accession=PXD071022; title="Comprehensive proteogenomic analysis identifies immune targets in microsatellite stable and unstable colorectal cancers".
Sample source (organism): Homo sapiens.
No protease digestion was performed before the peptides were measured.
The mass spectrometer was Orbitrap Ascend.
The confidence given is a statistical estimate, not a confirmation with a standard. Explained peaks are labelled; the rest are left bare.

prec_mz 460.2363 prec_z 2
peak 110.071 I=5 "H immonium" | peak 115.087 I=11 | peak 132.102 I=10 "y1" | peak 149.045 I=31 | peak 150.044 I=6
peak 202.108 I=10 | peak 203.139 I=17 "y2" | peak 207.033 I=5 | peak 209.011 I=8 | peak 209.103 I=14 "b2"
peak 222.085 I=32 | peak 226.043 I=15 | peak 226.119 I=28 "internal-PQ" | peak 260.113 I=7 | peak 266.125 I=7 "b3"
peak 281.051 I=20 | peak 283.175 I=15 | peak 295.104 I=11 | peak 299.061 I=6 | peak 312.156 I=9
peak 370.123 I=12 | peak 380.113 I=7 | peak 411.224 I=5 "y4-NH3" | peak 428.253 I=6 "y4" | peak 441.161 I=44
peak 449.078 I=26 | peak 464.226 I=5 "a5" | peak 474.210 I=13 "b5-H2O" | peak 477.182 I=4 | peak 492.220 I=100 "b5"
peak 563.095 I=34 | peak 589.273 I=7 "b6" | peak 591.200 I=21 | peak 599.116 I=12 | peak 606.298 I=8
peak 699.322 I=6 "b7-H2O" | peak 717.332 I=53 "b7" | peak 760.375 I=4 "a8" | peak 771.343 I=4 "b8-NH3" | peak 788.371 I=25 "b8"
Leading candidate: HAGPEPQAL
Match confidence: 0.99
Competing matches: none
Modifications: none
Molecular formula: C40H62N12O13
Precursor mass error: +2.3 ppm
Explained intensity: 47%
Bond coverage: 6 of 8
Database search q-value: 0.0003
From protein: RING finger protein unkempt homolog (UNK, Q9C0B0)
Residues: 721-729
Protein's organism: Homo sapiens
Precursor neutral mass: 918.458 Da
Order not shown by the fragments: H1-A2, P4-E5